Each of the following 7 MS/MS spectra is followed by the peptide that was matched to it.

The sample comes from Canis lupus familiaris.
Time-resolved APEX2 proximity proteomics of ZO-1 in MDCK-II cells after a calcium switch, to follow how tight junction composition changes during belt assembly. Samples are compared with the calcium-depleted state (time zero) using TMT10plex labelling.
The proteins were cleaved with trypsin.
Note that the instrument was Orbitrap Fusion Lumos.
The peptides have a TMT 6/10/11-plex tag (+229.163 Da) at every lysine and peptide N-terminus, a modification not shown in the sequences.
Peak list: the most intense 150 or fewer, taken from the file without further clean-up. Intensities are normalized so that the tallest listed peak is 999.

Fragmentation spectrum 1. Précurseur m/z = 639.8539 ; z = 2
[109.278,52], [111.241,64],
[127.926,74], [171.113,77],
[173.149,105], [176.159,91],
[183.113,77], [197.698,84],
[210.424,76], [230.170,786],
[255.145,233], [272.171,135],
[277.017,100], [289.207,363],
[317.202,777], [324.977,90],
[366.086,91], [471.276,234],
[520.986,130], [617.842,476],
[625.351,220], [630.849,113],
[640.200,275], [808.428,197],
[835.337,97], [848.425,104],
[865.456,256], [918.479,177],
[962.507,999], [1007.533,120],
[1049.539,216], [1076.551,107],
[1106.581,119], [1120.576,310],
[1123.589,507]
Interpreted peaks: 272.171 y2; 808.428 y8; 865.456 y9; 962.507 y10; 317.202 b1; 471.276 b3; 625.351 b5; 1007.533 b9; 255.145 y2-NH3; 848.425 y9-NH3; 289.207 a1; 630.849 precursor-H2O++; 230.170 intact tag
What it could be:
  SPGPGPSPTPR, probability 99%
Modified residues: only the fixed ones; Precursor error: +0.1 ppm; Matched intensity: 57%; Measured neutral mass: 1277.693 Da

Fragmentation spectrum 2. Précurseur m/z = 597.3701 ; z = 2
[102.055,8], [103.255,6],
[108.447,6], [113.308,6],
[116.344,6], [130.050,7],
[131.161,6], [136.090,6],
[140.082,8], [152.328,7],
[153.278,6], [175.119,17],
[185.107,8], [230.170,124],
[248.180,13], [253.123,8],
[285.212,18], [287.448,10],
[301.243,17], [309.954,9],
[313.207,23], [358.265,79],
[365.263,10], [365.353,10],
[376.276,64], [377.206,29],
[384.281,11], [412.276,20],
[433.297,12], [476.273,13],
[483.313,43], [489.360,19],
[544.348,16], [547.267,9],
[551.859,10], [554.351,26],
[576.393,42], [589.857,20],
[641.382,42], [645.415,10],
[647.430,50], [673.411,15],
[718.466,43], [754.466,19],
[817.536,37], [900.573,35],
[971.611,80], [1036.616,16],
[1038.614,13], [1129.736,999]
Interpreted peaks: 376.276 y1; 489.360 y2; 576.393 y3; 647.430 y4; 718.466 y5; 817.536 y6; 377.206 b1; 476.273 b2; 358.265 y1-H2O; 412.276 b2-CH4SO; 483.313 b3-CH4SO; 554.351 b4-CH4SO; 641.382 b5-CH4SO; 754.466 b6-CH4SO; 230.170 intact tag
What it could be:
  M(ox)VAASIK, probability 90%
Modified residues: oxidation on M1; Precursor error: +0.1 ppm; Matched intensity: 31%; Measured neutral mass: 1192.726 Da

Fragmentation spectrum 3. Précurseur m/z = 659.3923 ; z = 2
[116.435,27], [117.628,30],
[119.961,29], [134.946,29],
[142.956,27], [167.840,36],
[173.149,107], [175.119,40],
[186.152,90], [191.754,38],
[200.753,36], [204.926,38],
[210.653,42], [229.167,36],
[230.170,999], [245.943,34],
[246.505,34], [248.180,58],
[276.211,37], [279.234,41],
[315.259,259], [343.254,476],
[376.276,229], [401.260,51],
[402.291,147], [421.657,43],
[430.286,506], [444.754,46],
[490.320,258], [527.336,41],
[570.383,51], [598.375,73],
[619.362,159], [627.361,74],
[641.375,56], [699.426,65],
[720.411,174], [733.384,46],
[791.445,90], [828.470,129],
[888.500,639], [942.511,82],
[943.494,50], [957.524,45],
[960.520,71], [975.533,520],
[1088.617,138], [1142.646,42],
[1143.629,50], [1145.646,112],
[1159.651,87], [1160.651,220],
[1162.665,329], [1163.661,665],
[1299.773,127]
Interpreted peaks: 376.276 y1; 490.320 y2; 619.362 y3; 720.411 y4; 791.445 y5; 888.500 y6; 444.754 y6++; 975.533 y7; 343.254 b1; 430.286 b2; 527.336 b3; 598.375 b4; 699.426 b5; 828.470 b6; 942.511 b7; 957.524 y7-H2O; 315.259 a1; 402.291 a2; 570.383 a4; 230.170 intact tag
What it could be:
  LSPATENK, probability 99%
Modified residues: only the fixed ones; Precursor error: -0.4 ppm; Matched intensity: 63%; Measured neutral mass: 1316.770 Da

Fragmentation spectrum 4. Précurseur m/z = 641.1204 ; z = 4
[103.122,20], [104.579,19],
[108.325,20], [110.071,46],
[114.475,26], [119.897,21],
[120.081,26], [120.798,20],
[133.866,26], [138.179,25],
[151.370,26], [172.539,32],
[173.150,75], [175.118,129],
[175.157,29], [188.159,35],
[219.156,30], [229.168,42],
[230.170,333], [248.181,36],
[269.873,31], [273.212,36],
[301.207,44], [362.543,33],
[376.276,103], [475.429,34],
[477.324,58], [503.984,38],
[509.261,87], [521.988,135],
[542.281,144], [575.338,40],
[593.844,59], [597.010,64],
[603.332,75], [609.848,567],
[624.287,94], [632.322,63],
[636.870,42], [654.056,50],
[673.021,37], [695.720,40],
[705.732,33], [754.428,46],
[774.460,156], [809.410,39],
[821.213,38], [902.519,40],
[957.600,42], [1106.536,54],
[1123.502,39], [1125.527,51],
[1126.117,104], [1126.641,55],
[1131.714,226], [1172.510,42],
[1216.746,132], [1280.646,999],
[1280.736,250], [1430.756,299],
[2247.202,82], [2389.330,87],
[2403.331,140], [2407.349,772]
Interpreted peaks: 376.276 y1; 477.324 y2; 774.460 y5; 1131.714 y6; 754.428 y14+++; 301.207 b1; 603.332 b4; 593.844 b7++; 1430.756 b9; 695.720 b13+++; 273.212 a1; 575.338 a4; 636.870 precursor-NH3++++; 230.170 intact tag
What it could be:
  ASSQPEKEDKPAETK, probability 99%
Modified residues: only the fixed ones; Precursor error: +0.2 ppm; Matched intensity: 24%; Measured neutral mass: 2560.452 Da

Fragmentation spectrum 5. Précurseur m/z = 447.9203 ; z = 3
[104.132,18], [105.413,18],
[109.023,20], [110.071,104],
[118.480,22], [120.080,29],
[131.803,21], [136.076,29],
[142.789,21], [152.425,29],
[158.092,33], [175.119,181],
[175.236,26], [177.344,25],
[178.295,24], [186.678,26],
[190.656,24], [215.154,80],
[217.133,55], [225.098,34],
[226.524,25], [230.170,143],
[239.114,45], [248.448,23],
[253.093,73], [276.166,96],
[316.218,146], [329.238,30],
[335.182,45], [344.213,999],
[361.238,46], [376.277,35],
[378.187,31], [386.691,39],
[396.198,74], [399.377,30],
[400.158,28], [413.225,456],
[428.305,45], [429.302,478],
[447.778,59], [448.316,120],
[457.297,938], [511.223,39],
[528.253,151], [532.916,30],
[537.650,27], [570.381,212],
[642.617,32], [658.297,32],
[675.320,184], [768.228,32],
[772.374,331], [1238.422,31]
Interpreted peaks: 175.119 y1; 276.166 y2; 413.225 y3; 528.253 y4; 675.320 y5; 772.374 y6; 386.691 y6++; 344.213 b1; 457.297 b2; 570.381 b3; 158.092 y1-NH3; 396.198 y3-NH3; 511.223 y4-NH3; 658.297 y5-NH3; 316.218 a1; 429.302 a2; 225.098 internal DH-CO; 239.114 internal HT; 253.093 internal DH; 400.158 internal FDH; 110.071 imm. H; 120.080 imm. F; 230.170 intact tag
What it could be:
  NILPFDHTR, probability 99%
Modified residues: only the fixed ones; Precursor error: -1.0 ppm; Matched intensity: 82%; Measured neutral mass: 1340.739 Da

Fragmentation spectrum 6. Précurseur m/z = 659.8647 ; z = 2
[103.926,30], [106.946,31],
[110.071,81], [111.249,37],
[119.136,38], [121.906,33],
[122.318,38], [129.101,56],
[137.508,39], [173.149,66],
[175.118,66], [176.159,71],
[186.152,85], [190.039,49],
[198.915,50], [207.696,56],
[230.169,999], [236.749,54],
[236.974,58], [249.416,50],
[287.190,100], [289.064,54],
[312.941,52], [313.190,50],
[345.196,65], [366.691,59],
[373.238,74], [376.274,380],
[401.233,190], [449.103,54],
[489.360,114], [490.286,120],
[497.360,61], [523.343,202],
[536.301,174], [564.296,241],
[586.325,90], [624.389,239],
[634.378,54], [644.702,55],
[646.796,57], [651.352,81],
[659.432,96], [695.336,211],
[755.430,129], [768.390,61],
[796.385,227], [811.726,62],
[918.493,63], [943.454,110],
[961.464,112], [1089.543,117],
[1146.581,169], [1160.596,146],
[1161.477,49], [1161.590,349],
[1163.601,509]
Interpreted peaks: 376.274 y1; 523.343 y2; 624.389 y3; 755.430 y4; 918.493 y5; 287.190 b1; 401.233 b2; 564.296 b3; 695.336 b4; 796.385 b5; 943.454 b6; 373.238 a2; 536.301 a3; 768.390 a5; 651.352 precursor-NH3++; 230.169 intact tag
What it could be:
  GNYMTFK, probability 99%
Modified residues: only the fixed ones; Precursor error: -0.6 ppm; Matched intensity: 50%; Measured neutral mass: 1317.715 Da

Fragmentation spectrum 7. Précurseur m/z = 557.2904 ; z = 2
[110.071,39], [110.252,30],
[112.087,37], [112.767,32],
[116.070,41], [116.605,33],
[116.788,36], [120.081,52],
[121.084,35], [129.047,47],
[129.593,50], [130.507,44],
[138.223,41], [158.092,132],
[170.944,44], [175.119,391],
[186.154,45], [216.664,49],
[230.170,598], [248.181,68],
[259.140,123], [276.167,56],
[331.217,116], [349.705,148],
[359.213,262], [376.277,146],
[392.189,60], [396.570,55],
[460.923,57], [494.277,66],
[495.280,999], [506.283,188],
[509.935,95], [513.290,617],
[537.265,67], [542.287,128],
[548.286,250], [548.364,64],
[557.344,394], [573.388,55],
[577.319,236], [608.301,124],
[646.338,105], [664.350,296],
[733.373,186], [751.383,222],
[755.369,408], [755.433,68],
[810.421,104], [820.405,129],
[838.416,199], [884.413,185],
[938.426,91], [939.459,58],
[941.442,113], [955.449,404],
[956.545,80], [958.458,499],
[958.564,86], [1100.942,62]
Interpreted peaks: 175.119 y1; 276.167 y2; 537.265 y5; 608.301 y6; 755.369 y7; 359.213 b1; 506.283 b2; 577.319 b3; 664.350 b4; 751.383 b5; 838.416 b6; 939.459 b7; 158.092 y1-NH3; 259.140 y2-NH3; 646.338 b4-H2O; 733.373 b5-H2O; 820.405 b6-H2O; 331.217 a1; 810.421 a6; 548.286 precursor-H2O++; 112.087 imm. R-NH3; 120.081 imm. F; 230.170 intact tag
What it could be:
  EFASSSTR, probability 99%
Modified residues: only the fixed ones; Precursor error: -0.2 ppm; Matched intensity: 46%; Measured neutral mass: 1112.566 Da